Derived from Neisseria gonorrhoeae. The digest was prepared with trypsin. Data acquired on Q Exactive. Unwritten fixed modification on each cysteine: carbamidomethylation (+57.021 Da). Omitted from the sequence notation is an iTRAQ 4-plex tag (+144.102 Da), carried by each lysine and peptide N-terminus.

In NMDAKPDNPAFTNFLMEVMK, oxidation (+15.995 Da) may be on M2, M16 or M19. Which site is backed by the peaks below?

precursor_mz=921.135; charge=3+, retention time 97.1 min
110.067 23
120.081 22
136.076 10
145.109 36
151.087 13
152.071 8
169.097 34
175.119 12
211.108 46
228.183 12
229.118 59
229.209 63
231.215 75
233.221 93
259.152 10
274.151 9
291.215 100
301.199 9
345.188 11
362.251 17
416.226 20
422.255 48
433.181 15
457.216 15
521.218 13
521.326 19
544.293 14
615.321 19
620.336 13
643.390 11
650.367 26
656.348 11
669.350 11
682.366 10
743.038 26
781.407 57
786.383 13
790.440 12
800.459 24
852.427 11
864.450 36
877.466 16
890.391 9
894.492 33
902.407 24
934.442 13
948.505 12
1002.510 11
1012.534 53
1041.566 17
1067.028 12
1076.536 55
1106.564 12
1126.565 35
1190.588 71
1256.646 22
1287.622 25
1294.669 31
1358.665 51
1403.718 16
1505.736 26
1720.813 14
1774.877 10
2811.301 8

When tested against y_5 at 781.407, b_7 at 1076.536 and b_8 at 1190.588, the placement at M2 holds and the placement at M16 does not. y_5 at 781.407, b_7 at 1076.536 and b_8 at 1190.588 can be matched with the modification on M2, but not with it on M19. Site = M2; peptide = NM(+15.99)DAKPDNPAFTNFLMEVMK.

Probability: 0.90
Assigned peaks:
m/z 120.081: imm F
m/z 145.109: cleaved tag
m/z 169.097: int. PA
m/z 211.108: int. EV-H2O
m/z 229.118: int. EV
m/z 259.152: b_1
m/z 291.215: y_1
m/z 422.255: y_2
m/z 457.216: b_3-CH4SO
m/z 521.218: b_3
m/z 521.326: y_3
m/z 650.367: y_4
m/z 781.407: y_5
m/z 864.450: b_5
m/z 877.466: y_6-NH3
m/z 894.492: y_6
m/z 934.442: b_14++
m/z 1012.534: b_7-CH4SO
m/z 1041.566: y_7
m/z 1076.536: b_7
m/z 1190.588: b_8
m/z 1256.646: y_9
m/z 1287.622: b_9
m/z 1294.669: b_10-CH4SO
m/z 1358.665: b_10
m/z 1403.718: y_10
m/z 1505.736: b_11
m/z 1720.813: b_13